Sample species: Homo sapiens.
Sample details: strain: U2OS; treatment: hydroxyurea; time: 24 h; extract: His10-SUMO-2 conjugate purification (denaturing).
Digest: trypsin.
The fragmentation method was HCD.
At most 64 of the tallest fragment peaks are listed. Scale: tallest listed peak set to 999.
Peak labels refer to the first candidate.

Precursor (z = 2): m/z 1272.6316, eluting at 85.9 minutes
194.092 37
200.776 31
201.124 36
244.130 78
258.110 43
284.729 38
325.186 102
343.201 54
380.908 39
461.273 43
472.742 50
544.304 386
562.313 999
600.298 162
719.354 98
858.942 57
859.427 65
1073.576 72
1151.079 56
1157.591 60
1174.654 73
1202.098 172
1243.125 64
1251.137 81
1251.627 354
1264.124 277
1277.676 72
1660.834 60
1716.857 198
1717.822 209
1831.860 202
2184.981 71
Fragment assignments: 461.273 is y4, 719.354 is y6, 1073.576 is y9, 1174.654 is y10, 1716.857 is y15, 858.942 is y15(2+), 1831.860 is y16, 1151.079 is y20(2+), 244.130 is b2, 343.201 is b3, 600.298 is b5, 1157.591 is y10-NH3, 325.186 is b3-H2O, 1264.124 is prec-NH3(2+)
Putative IDs:
* [Carbamyl]-VTVQELDGSFNHTLQIEENSLK | 90%
PTMs: carbamylation on the N-terminus; Theoretical neutral mass: 2543.2504 Da; Precursor mass error: -0.7 ppm; Share of listed intensity explained: 35%; Backbone bonds with an ion: 9 of 21; Protein: Transcription initiation factor TFIID subunit 2 (TAF2, Q6P1X5); Protein's organism: Homo sapiens; Residues the ladder does not order: V1-T2, Q4-E5, G8-H12, L14-I16, N19-K22